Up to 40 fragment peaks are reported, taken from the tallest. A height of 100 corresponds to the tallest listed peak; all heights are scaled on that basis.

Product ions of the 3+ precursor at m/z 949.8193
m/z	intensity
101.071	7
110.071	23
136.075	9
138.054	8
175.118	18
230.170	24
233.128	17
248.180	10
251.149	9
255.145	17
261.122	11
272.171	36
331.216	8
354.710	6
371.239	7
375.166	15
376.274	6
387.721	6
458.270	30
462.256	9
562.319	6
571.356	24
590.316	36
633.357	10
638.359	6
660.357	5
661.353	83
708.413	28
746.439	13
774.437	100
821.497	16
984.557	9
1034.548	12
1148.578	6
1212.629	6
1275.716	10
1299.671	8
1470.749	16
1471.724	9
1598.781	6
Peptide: [TMT6plex]-TMQALPYNTQGNSNNYLHLSVPR
Certainty: near certain
PTMs: a TMT 6/10/11-plex tag on the N-terminus | Molecular formula: C121[13C]4H196N35[15N]O38S | Precursor mass error: +0.8 ppm | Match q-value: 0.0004 | Protein match: Complement C3 (C3, Q2UVX4) | Residues: 438-460 | Taxon: Bos taurus | Precursor neutral mass: 2846.436 Da
Fragment matches: b5 at 774.437; b4 at 661.353; b3 at 590.316; y2 at 272.171; y4 at 458.270; y6 at 708.413; whole tag at 230.170; y5 at 571.356; imm H at 110.071; y1 at 175.118; PY-CO internal at 233.128; y2-NH3 at 255.145; y13 at 1470.749; y7 at 821.497; PYN internal at 375.166; a5 at 746.439; b7 at 1034.548; PY internal at 261.122; a4 at 633.357; imm Y at 136.075; LH internal at 251.149; y8 at 984.557; b2 at 462.256; y11 at 1299.671; b1 at 331.216; imm Q at 101.071; y3 at 371.239; a3 at 562.319; y6++ at 354.710; y14 at 1598.781

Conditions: Taxonomy: Bos taurus. The study asks how the plasma proteome of dairy cows changes during the transition from late pregnancy to early lactation, and whether it differs between over-conditioned (high body condition score) and normal cows. Plasma from 5 cows per group at days -49, +7 and +21 relative to calving was measured by TMT 10plex quantitative proteomics, with a pooled internal standard in each plex. Sample details: strain: Holstein; material: blood plasma. The proteins were cleaved with trypsin. Spectra from Q Exactive Plus.